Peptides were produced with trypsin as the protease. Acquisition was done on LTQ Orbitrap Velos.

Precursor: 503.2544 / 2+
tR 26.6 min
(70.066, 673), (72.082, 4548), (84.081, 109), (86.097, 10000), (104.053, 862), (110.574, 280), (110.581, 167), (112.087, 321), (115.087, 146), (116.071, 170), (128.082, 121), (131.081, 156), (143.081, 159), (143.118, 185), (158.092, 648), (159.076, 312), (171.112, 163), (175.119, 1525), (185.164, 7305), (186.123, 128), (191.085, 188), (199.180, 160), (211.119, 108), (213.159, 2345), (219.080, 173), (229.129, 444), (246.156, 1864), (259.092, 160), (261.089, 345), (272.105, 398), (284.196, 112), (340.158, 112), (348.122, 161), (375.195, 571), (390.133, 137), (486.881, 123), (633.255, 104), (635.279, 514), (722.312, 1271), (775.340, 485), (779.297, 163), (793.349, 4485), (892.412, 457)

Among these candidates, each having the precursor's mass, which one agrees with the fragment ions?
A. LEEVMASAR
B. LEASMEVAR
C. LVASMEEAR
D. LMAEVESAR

Candidate C. Tally of matched b and y ions: 3 for A, 3 for B, 9 for C and 3 for D.

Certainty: 99%
Annotated peaks:
  72.082 V immonium
  86.097 L/I immonium
  104.053 M immonium
  112.087 R-NH3 immonium
  131.081 int AS-CO
  143.118 int VA-CO
  158.092 y1-NH3
  159.076 int AS
  171.112 int VA
  175.119 y1
  185.164 a2
  191.085 int SM-CO
  213.159 b2
  219.080 int SM
  229.129 y2-NH3
  246.156 y2
  259.092 int EE
  261.089 int ME
  284.196 b3
  348.122 int SME
  375.195 y3
  390.133 int MEE
  635.279 y5
  722.312 y6
  775.340 y7-H2O
  793.349 y7
  892.412 y8